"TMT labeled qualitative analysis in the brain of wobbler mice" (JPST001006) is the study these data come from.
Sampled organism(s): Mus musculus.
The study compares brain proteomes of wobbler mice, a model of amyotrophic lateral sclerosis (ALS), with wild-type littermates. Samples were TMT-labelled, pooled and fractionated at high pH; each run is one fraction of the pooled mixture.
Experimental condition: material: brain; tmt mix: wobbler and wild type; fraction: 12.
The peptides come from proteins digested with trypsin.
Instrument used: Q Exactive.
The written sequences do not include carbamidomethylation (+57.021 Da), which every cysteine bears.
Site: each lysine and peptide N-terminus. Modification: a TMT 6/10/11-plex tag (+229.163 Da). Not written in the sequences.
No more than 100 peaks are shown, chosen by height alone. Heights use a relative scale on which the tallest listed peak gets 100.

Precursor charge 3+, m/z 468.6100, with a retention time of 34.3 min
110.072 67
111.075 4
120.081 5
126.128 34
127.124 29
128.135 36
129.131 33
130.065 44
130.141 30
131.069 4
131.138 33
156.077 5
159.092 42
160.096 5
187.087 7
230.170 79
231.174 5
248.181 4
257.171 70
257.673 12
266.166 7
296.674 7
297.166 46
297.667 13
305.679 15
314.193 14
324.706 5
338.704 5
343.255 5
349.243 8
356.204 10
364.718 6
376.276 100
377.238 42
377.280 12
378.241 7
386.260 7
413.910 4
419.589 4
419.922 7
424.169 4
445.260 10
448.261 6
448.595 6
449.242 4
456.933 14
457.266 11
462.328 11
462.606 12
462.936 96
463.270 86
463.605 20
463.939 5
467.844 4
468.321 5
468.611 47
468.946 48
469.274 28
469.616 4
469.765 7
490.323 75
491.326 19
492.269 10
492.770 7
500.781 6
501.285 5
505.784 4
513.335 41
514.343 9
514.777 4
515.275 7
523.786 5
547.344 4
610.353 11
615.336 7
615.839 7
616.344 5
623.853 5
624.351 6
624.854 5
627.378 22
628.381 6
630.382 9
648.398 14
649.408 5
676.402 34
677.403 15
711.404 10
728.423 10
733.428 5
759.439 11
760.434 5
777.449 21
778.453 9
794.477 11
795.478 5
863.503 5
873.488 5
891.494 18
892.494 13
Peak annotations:
- y1 +K, 376.276
- y2 +H, 513.335
- y2^2+, 257.171
- y3 +N, 627.378
- y3^2+, 314.193
- y4 +T, 728.423
- y4^2+, 364.718
- b1 +F, 377.238
- b2 +I, 490.323
- b3 +W, 676.402
- b4 +T, 777.449
- b5 +N, 891.494
- b6^2+ +H, 514.777
- y3-17, 610.353
- y3-17^2+, 305.679
- y4-17, 711.404
- y4-17^2+, 356.204
- y5-17^2+, 449.242
- b4-18, 759.439
- b5-18, 873.488
- a1, 349.243
- a2, 462.328
- a5, 863.503
- parent-18^3+, 462.606
- parent-17^3+, 462.936
- parent^3+, 468.611
- H immonium, 110.072
- F immonium, 120.081
- W immonium, 159.092
- tag ion, 230.170
- reporter ion, 126.128
- reporter ion, 127.124
- reporter ion, 128.135
- reporter ion, 129.131
- reporter ion, 130.141
- reporter ion, 131.138
- H immonium M+1, 111.075
- W immonium M+1, 160.096
- tag ion M+1, 231.174
- y2^2+ M+1, 257.673
- y1 M+1, 377.280
- b1 M+1, 378.241
- parent-17^3+ M+1, 463.270
- parent-17^3+ M+2, 463.605
- parent-17^3+ M+3, 463.939
- parent^3+ M+1, 468.946
- b2 M+1, 491.326
- y3 M+1, 628.381
- b3 M+1, 677.403
- b4 M+1, 778.453
- b5 M+1, 892.494
Peptide: FIWTNHK
Conf.: very strong
PTMs: only the fixed ones
Precursor mass error: -3.2 ppm
Bonds covered: 6 of 6
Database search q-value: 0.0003
Protein: NADH dehydrogenase [ubiquinone] 1 alpha subcomplex subunit 12 (Ndufa12, Q7TMF3)
Residues: 108-114
Observed mass: 1402.808 Da
Residues whose order the peaks leave open: none